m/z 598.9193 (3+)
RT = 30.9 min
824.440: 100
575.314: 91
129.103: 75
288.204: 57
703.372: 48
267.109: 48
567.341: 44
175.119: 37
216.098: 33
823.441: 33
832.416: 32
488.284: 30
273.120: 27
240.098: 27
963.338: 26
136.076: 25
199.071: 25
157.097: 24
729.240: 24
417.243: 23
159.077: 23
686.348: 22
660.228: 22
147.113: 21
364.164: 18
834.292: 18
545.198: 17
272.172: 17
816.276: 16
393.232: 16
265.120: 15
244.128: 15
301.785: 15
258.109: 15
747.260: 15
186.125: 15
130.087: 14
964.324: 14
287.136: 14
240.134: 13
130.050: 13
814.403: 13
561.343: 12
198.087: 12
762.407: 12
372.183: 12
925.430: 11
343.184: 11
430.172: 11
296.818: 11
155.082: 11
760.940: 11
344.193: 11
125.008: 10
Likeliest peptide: HEYDDSSEEQSAEIR 99%
Elemental formula: C72H107N21O33 | Precursor mass error: +1.1 ppm | Intensity explained: 54% | Bonds covered: 13 of 14 | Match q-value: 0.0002 | Protein: Isoform 2 of RNA-binding protein 10 (Rbm10, Q99KG3-2) | Protein's organism: Mus musculus
Peak labels:
136.076 Y immonium
159.077 int SA
175.119 y1
198.087 int QS-H2O
216.098 int QS
240.098 int EQ-H2O
258.109 int EQ
267.109 b2
287.136 int QSA
288.204 y2
343.184 y6-H2O++
417.243 y3
430.172 b3
488.284 y4
545.198 b4
575.314 y5
660.228 b5
686.348 y6-NH3
703.372 y6
729.240 b6-H2O
747.260 b6
814.403 y7-H2O
816.276 b7-H2O
832.416 y7
834.292 b7
963.338 b8

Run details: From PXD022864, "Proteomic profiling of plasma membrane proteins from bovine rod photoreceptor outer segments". Organisms in this study: Bos taurus and Mus musculus. Experimental condition: material: retina serial section; section number: 5. The protease used was trypsin. Acquisition details: instrument Q Exactive HF, fragmentation HCD.